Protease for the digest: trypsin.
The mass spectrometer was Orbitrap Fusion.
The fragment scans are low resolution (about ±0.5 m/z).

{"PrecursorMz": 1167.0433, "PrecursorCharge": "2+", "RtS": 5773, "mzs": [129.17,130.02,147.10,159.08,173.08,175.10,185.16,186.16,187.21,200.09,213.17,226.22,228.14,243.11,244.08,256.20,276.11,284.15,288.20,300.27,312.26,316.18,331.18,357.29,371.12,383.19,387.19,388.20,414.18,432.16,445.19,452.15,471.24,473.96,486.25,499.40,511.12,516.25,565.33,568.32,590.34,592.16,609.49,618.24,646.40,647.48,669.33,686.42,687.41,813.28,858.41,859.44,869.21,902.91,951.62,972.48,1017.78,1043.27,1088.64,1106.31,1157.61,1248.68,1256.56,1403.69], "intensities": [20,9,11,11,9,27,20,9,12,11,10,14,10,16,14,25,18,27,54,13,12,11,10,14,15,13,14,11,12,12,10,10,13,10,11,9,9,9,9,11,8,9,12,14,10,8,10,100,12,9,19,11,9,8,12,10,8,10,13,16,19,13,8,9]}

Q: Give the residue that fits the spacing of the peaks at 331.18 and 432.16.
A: A difference of 100.98 is observed; it matches threonine (T), residue mass 101.05.

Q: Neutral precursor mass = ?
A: Using (m/z − 1.00728) × 2, the mass is 2332.072 Da.

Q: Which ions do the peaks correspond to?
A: y2 = 288.20 | y6 = 686.42 | y8 = 858.41 | y9 = 972.48 | y11 = 1157.61 | y12 = 1256.56 | y13 = 1403.69 | y17++ = 902.91 | y18++ = 951.62 | b4 = 331.18 | b5 = 432.16 | y6-NH3 = 669.33 | b5-H2O = 414.18 | b6-H2O = 511.12 | y1 or a2 = 175.10 | imm(W) = 159.08 | y6 isotope = 687.41

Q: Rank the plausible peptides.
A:
#1 DSAGTPWSGAFVNANGDPSVDLR, probability 99%

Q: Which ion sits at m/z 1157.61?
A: The peak at m/z 1157.61 comes from y11, that is, the last 11 residues (NANGDPSVDLR), charge 1+.

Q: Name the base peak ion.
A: It is y6 at m/z 686.42: the last 6 residues (PSVDLR), charge 1+.

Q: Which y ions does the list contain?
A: y2, y6, y8, y9, y11, y12, y13, y17 and y18.